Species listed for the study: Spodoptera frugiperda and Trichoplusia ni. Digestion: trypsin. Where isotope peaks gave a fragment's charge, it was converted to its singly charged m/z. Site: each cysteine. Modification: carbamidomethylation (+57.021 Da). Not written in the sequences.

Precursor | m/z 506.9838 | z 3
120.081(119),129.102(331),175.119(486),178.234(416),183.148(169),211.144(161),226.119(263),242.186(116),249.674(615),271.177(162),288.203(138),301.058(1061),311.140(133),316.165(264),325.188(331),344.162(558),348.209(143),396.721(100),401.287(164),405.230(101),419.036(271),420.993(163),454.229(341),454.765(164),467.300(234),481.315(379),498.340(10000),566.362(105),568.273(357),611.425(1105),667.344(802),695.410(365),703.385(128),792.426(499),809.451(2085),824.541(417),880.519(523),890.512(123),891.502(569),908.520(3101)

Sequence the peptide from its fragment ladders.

For the precursor at m/z 506.9838 in charge state 3+, the neutral mass is 1517.930 Da.

Beginning at water plus a proton (19.018), read the y ions from the C-terminus:
y1 175.119: +156.101 = R
y2 288.203: +113.084 = L/I
y3 401.287: +113.084 = L/I
y4 498.340: +97.053 = P
y5 611.425: +113.085 = L/I
y7 824.541: +213.116 = a mass that would fit G + R, or N + V
Remainder from the last y ion to MH+: 694.40 = an unread stretch

Stepping through the b ions from the N-terminus, beginning from a proton (1.007):
b2 242.186: +241.179 = a mass that would fit K + L/I
b4 467.300: +225.114 = a mass that would fit P + Q
b5 566.362: +99.062 = V
b6 695.410: +129.048 = E
b7 809.451: +114.041 = N
b8 908.520: +99.069 = V

These singly charged ions give only part of the sequence: [gap 241.179][gap 225.114]VENVLPLLR. Each L may be isoleucine.

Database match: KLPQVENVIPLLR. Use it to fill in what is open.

KL weighs 241.179, for the gap of 241.179.
PQ weighs 225.111, for the gap of 225.114.
The whole peptide comes to 1517.929 Da, against 1517.930 measured.

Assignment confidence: almost certain
Fragment annotation: y(1) = 175.119, internal LP-28 = 183.148, internal LP = 211.144, internal PQ = 226.119, b(2) = 242.186, y(4)^2 = 249.674, y(2)-17 = 271.177, y(2) = 288.203, internal PQV = 325.188, b(6)^2 = 348.209, b(7)-17^2 = 396.721, y(3) = 401.287, b(7)^2 = 405.230, internal PQVE = 454.229, b(8)^2 = 454.765, b(4) = 467.300, y(4)-17 = 481.315, y(4) = 498.340, b(5) = 566.362, internal PQVEN = 568.273, y(5) = 611.425, internal PQVENV = 667.344, b(6) = 695.410, b(7)-17 = 792.426, b(7) = 809.451, y(7) = 824.541, b(8)-18 = 890.512, b(8)-17 = 891.502, b(8) = 908.520